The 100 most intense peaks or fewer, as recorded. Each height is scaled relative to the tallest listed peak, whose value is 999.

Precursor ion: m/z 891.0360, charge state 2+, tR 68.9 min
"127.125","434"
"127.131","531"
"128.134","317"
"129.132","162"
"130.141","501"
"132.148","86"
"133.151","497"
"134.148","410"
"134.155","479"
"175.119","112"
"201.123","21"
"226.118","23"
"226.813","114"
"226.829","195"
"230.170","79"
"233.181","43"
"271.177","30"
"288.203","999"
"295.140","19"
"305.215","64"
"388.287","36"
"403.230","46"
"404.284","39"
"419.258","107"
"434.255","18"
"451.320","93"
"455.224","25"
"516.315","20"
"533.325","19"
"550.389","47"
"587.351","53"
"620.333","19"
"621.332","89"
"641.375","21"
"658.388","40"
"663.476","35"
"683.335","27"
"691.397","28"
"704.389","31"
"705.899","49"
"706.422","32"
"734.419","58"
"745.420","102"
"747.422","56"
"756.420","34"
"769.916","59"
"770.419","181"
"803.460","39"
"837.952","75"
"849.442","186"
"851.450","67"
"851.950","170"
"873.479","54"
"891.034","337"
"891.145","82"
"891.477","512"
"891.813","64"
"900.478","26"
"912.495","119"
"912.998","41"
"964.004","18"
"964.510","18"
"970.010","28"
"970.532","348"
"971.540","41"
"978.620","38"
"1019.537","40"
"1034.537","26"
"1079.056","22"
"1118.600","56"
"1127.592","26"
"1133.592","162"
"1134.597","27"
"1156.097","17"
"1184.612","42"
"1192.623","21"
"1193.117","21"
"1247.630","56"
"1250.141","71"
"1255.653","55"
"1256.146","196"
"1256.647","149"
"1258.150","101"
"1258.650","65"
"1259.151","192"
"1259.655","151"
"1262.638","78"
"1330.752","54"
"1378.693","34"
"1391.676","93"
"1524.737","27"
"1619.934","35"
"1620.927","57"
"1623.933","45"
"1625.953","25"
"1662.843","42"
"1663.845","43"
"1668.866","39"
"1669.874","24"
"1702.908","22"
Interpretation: [TMTpro]-VEGNVSEVLVK[TMTpro], 0.90
PTMs: a TMTpro tag on the N-terminus and a TMTpro tag on K11; Error: -1.0 ppm; Matched intensity: 40%; Backbone bonds with an ion: 8 of 10; Order not shown by the fragments: G3-N4, S6-E7
Ion assignments:
tag reporter	127.13
tag reporter	127.13
tag reporter	128.13
tag reporter	129.13
tag reporter	130.14
tag reporter	132.15
tag reporter	133.15
tag reporter	134.15
tag reporter	134.16
cleaved tag	305.22
b1	404.28
y1	451.32
b2	533.33
y2	550.39
y3	663.48
b4	704.39
b5	803.46
parent^2	891.03
y6	978.62
b7	1019.54
b8	1118.60
b10	1330.75

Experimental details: Enzymatic digestion was performed using trypsin. Run on Orbitrap Fusion Lumos.